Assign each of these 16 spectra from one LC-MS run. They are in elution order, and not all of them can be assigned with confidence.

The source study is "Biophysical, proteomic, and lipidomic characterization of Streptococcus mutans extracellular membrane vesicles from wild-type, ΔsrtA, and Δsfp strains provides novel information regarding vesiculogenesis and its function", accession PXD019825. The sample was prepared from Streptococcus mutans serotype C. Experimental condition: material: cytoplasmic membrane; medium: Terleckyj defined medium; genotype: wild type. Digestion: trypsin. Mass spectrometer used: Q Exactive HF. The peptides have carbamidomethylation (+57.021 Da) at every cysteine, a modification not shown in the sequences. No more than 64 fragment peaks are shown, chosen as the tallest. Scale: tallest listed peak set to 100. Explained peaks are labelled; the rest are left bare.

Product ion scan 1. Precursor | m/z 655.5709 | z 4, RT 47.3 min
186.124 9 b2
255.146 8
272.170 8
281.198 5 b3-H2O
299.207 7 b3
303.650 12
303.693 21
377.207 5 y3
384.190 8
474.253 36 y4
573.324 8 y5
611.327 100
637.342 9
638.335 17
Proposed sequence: GKLPCFNNNAHYSVATASNVPTEK
Reliability: weak
Neutral mass: 2618.254 Da

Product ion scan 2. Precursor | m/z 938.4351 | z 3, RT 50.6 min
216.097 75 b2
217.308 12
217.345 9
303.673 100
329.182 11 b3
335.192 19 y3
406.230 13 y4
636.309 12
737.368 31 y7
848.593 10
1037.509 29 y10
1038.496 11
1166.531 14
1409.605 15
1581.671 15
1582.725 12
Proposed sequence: SQISNDSNTSVVTANEESNVTTEATSK
Reliability: strong
Neutral mass: 2812.283 Da

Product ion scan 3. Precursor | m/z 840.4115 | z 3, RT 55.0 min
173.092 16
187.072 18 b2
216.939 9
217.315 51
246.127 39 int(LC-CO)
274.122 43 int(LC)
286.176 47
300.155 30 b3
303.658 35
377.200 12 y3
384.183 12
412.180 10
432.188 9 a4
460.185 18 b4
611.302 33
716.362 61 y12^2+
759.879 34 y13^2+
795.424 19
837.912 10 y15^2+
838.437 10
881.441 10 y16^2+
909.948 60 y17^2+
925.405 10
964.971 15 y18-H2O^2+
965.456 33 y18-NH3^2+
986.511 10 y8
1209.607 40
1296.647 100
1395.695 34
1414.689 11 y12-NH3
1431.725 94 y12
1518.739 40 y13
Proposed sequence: GELCLQGSGVSPGYQNRPELTEK
Reliability: strong
Neutral mass: 2518.213 Da
Likely interfering peptide: TAIVSGSGNVAIYATEK (2+, m/z 840.94): b2 173.092, b3 286.176, y5 611.302, y7 795.424, y12 1209.607, y13 1296.647

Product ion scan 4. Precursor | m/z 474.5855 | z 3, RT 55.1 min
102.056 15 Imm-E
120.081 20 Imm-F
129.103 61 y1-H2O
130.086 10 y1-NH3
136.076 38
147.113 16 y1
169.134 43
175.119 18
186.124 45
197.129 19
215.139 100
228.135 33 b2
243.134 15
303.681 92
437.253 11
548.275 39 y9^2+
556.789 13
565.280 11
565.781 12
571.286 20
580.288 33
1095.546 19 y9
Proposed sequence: INVPGEKEFFNK
Reliability: strong
Neutral mass: 1420.735 Da

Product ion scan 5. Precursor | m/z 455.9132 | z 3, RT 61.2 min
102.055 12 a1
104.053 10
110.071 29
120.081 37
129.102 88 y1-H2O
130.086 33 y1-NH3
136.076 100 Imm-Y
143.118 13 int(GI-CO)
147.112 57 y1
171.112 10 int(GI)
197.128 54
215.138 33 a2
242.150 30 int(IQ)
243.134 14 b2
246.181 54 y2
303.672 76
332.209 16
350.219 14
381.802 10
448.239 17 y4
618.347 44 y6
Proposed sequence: EIIQYTGISDVK
Reliability: strong
Neutral mass: 1364.718 Da

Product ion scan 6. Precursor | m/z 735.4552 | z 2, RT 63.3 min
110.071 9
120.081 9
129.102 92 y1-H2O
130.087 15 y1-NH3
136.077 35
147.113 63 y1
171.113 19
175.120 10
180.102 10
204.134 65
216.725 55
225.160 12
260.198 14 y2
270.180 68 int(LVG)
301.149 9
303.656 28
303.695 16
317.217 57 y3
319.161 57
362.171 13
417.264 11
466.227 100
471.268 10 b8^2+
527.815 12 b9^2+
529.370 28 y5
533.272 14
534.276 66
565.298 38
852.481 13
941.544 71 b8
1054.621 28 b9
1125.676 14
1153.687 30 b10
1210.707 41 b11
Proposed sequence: KRVTEVLDLVGLK
Reliability: strong
Neutral mass: 1468.896 Da

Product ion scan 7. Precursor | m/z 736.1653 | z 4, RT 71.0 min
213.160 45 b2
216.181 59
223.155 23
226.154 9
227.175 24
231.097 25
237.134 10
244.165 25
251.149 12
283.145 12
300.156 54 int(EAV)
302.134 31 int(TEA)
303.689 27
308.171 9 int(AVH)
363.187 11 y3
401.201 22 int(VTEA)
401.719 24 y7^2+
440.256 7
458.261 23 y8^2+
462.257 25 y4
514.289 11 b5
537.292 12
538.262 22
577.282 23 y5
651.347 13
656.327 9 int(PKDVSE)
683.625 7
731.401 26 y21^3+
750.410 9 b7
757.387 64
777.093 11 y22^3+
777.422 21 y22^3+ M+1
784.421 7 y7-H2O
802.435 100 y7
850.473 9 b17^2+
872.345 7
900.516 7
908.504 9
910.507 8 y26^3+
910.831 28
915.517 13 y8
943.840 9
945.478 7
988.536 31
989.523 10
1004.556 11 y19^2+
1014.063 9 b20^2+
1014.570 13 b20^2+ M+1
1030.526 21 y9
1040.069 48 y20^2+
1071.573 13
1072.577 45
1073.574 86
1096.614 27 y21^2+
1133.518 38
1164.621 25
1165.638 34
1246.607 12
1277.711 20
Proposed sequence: IVTEAVHIATTGRPGPVVIDLPKDVSEK
Reliability: strong
Neutral mass: 2940.632 Da

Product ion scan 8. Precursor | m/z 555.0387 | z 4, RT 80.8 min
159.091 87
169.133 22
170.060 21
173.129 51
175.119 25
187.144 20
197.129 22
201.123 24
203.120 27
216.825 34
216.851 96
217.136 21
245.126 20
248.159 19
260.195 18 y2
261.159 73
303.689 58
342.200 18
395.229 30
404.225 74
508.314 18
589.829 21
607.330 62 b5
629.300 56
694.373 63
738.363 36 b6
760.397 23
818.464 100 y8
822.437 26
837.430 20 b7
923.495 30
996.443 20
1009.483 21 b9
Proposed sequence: RHEAIMVGDNYLTDITAGIK
Reliability: strong
Neutral mass: 2216.126 Da

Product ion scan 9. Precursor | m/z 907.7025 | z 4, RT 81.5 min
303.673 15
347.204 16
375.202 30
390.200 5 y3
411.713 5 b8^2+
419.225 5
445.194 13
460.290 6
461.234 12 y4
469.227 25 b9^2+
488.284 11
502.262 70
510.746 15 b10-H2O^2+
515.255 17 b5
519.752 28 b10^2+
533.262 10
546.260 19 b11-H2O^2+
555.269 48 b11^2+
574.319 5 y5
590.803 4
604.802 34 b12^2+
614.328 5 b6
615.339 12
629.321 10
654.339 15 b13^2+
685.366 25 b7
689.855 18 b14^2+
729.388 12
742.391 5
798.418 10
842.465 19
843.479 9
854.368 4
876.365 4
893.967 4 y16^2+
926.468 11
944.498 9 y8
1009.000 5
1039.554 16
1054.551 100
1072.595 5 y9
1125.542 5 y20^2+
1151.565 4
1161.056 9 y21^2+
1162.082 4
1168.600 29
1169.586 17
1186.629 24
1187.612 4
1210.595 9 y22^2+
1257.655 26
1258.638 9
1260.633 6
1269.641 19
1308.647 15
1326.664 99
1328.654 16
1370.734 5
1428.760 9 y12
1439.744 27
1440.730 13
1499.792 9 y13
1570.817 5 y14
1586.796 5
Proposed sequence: RATADVAHDTAVVAYANDSEAAENLKEQLLANEK
Reliability: very strong
Neutral mass: 3626.781 Da

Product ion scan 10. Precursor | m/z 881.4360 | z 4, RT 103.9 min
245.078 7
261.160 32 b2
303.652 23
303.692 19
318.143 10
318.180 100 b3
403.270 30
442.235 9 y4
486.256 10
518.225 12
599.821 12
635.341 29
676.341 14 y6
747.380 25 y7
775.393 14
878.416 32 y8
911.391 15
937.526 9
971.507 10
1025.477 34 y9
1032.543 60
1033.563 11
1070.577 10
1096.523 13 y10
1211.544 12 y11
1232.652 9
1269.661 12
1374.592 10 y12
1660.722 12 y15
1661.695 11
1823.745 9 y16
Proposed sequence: LFGIPVSGTHAHALVQAYGNDYDAFMAYAGTHK
Reliability: strong
Neutral mass: 3521.715 Da

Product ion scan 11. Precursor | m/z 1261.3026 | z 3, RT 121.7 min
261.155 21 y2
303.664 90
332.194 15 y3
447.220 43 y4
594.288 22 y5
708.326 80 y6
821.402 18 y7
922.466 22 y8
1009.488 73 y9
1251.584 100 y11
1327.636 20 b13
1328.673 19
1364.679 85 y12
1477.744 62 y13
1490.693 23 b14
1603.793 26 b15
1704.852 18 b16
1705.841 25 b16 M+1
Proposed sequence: SKLTSSITSGSMFYLTNTSANIILNQSTLNFDANK
Reliability: strong
Neutral mass: 3780.886 Da

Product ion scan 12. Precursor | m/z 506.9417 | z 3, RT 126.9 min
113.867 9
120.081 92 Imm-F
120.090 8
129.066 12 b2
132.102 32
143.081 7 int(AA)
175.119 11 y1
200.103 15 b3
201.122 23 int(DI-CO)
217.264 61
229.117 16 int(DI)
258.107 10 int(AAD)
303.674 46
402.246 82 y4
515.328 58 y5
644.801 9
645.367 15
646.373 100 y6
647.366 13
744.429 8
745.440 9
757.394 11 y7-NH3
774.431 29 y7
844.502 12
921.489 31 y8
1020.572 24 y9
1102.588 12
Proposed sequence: GAAADIVFQMLGGIR
Reliability: very strong
Neutral mass: 1517.803 Da

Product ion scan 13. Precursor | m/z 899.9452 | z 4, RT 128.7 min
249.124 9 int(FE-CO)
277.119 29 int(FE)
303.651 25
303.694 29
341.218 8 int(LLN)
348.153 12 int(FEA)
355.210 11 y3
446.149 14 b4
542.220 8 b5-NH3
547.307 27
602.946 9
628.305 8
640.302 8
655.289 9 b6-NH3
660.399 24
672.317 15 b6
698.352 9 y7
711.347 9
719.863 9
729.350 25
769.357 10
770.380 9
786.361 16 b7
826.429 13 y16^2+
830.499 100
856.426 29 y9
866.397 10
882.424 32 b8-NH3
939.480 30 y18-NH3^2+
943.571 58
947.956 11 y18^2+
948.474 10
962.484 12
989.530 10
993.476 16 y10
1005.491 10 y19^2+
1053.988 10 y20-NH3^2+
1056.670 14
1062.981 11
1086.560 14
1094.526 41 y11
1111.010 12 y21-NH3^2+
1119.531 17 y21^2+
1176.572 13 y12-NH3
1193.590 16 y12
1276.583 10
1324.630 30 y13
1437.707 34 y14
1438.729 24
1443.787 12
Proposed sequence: NSEDLLNLFEAINNDDQTILMVTHSANAASHAK
Reliability: strong
Neutral mass: 3595.752 Da
Likely interfering peptide: AATAQGQTPIFVASDGQLLGLITIADK (3+, m/z 900.50): y5 547.307, b7 628.305, b8 729.350, y8 830.499, y9 943.571

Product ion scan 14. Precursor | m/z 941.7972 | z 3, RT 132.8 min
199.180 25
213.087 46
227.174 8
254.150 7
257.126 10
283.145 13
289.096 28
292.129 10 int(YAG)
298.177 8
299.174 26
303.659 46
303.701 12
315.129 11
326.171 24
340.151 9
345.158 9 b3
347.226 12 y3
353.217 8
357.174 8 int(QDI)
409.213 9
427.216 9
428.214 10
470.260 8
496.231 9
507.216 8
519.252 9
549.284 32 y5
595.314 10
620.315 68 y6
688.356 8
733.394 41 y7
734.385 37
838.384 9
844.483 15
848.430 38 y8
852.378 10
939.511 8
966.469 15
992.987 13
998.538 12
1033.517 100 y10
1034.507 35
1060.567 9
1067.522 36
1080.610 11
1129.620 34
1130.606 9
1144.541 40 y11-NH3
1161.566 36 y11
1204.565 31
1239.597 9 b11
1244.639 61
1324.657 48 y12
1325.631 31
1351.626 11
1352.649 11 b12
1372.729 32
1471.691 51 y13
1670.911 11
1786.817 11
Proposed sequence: ALCQFISYAGQIFYQGQDIASDSIK
Reliability: strong
Neutral mass: 2822.370 Da

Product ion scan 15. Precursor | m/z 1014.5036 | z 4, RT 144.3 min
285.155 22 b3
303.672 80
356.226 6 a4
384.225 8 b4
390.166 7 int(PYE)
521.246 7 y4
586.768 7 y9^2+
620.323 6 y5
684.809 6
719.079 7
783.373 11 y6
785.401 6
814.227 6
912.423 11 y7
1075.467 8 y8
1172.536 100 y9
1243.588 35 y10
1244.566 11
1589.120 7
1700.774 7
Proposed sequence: GLNVAVDFDEERNQILVDATGDILDVAPYEYVSQMR
Reliability: strong
Neutral mass: 4053.985 Da

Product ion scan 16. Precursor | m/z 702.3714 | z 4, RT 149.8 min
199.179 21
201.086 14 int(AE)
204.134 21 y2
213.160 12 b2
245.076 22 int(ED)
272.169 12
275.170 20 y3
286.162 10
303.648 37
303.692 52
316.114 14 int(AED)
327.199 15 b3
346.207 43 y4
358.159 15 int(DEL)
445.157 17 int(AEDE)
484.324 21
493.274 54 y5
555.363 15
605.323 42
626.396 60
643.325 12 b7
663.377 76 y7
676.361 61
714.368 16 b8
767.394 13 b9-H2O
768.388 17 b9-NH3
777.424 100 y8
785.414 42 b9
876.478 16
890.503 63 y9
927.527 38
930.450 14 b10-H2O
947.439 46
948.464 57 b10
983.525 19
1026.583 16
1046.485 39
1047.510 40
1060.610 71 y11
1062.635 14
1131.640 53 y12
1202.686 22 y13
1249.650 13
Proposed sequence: VINSGATAAYVAEDELAAGLLNGLFAAGK
Reliability: very strong
Neutral mass: 2805.456 Da